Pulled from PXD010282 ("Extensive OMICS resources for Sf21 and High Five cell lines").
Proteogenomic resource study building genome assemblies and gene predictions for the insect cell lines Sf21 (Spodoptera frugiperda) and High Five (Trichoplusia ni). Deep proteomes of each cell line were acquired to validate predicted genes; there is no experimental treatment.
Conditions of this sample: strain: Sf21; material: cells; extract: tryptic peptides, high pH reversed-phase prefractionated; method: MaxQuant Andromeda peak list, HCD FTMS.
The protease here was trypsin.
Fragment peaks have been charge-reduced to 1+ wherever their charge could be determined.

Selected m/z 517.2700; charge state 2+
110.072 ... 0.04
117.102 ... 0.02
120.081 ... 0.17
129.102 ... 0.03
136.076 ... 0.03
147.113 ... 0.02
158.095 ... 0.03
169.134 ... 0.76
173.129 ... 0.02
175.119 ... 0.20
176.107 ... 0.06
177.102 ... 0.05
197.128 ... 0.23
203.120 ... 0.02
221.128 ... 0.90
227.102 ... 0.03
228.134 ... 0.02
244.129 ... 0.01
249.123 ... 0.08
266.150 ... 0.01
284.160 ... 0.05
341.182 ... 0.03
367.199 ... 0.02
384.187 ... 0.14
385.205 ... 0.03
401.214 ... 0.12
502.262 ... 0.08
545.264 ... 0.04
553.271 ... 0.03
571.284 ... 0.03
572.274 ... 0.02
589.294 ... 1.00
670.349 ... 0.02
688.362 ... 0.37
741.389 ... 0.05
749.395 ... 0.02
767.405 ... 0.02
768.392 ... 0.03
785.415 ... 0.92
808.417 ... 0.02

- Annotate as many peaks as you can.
  y1 +R at 175.119; y3 +PE at 401.214; y4 +T at 502.262; y5 +S at 589.294; y6 +V at 688.362; y7 +P at 785.415; b2 +TF at 249.123; y1-NH3 at 158.095; y3-NH3 at 384.187; y5-H2O at 571.284; y6-H2O at 670.349; y7-H2O at 767.405; y7-NH3 at 768.392; a2 at 221.128; int PV-CO at 169.134; int PV at 197.128; int PE at 227.102; int PVS-H2O at 266.150; int PVS at 284.160; int PVST at 385.205; imm(F) at 120.081

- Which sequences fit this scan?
  TFPVSTPER
Confidence: confident, 99%